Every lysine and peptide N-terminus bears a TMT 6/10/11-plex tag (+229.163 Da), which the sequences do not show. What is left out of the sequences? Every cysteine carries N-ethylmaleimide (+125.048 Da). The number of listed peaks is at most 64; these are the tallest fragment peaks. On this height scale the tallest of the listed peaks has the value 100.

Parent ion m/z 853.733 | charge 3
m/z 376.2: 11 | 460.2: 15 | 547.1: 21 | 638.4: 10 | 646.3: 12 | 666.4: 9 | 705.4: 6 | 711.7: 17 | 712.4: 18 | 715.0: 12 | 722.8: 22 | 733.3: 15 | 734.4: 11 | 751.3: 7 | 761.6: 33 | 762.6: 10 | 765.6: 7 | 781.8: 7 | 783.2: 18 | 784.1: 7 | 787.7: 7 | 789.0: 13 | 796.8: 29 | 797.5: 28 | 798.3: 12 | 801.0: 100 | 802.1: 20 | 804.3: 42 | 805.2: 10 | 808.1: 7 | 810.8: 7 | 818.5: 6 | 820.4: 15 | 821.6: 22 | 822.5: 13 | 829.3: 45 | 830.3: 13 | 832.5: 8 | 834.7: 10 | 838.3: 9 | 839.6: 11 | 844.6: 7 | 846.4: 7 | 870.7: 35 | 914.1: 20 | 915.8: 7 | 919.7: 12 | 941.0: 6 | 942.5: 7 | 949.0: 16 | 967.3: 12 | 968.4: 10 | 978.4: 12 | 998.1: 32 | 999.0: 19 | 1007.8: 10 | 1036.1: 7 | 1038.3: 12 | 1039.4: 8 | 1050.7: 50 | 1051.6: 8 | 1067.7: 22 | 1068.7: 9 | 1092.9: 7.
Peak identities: 460.2 (y3); 547.1 (y4); 646.3 (y5); 733.3 (y6); 820.4 (y7); 967.3 (y8); 1038.3 (y9); 781.8 (y13(2+)); 838.3 (y14(2+)); 761.6 (b10(2+)); 796.8 (b11(2+)); 870.7 (b12(2+)); 914.1 (b13(2+)); 1050.7 (b16(2+)); 942.5 (y16-H2O(2+)); 998.1 (b15-H2O(2+)); 1039.4 (y9 13C)
Hits:
1. EACPELDYFVAFSSVSCGR, probability 99%
Elemental formula: C111[13C]4H168N25[15N]O36S2
Explained intensity: 32%
Cleavages seen: 9 of 18
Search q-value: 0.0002
Species: Mus musculus
Precursor neutral mass: 2558.177 Da
Order not fixed by the main ion series: E1-E5, D7-V10, C17-R19

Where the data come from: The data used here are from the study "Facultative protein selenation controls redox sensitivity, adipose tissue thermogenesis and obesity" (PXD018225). The sample under study is from Mus musculus. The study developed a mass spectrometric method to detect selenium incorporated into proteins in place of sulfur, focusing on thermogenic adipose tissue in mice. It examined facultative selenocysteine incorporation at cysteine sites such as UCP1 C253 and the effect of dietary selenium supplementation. Digestion enzyme: trypsin. Spectra were acquired by CID fragmentation; the instrument was LTQ Orbitrap Velos. Fragment masses are of low resolution, good to about 0.5 m/z.